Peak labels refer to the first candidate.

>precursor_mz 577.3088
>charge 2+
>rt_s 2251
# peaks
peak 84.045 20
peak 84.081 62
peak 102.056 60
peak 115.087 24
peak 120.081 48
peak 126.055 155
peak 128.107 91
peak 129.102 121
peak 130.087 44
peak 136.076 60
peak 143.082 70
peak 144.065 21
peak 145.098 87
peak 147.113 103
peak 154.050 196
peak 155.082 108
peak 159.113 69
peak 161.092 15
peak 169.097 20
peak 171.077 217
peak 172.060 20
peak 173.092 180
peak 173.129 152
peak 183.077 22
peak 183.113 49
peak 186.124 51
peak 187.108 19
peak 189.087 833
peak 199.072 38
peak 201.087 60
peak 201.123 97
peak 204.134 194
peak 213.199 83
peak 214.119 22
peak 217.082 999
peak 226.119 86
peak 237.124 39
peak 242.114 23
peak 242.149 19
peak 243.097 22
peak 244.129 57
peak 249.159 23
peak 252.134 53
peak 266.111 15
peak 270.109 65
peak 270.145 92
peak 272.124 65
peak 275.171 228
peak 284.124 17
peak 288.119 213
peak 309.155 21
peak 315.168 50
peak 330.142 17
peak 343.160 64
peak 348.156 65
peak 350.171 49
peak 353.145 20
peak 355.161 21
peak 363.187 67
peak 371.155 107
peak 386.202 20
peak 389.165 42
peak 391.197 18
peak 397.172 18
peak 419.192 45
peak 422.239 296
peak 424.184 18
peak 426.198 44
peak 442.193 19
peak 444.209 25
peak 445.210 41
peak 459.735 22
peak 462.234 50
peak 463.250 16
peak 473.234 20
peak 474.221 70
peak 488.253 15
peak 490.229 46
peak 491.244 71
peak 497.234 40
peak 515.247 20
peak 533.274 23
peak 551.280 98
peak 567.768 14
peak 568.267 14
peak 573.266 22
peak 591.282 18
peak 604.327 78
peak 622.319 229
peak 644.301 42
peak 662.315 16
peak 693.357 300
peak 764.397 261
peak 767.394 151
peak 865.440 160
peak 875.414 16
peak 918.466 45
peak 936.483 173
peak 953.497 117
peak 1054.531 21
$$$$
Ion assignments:
147.113: y1+
363.187: y3+
491.244: y4+
604.327: y5+
767.394: y6+
953.497: y8+
1054.531: y9+
201.123: b2+
129.102: y1-H2O+
130.087: y1-NH3+
244.129: y2-H2O+
473.234: y4-H2O+
474.221: y4-NH3+
183.113: b2-H2O+
270.145: b3-H2O+
173.129: a2+
84.045: imm. Q-NH3
84.081: imm. K-NH3
136.076: imm. Y
Match: VTSVYIQTDK
Confidence: 0.99
Close rivals: none
Modified residues: none
Theoretical neutral mass: 1152.6027 Da
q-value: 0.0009
Observed mass: 1152.603 Da
Another precursor seems to contribute: SEATAAAEFAGK [z=2] - y2+ 204.134, b2+ 217.082, y3+ 275.171, b3+ 288.119, b4+ 389.165, y4+ 422.239, y5+ 551.280, y6+ 622.319, y7+ 693.357, y8+ 764.397, y9+ 865.440

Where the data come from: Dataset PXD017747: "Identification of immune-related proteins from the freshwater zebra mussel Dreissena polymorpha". The origin of the sample is Dreissena polymorpha. Enzymatic digestion was performed using trypsin. Spectrometer: Q Exactive HF.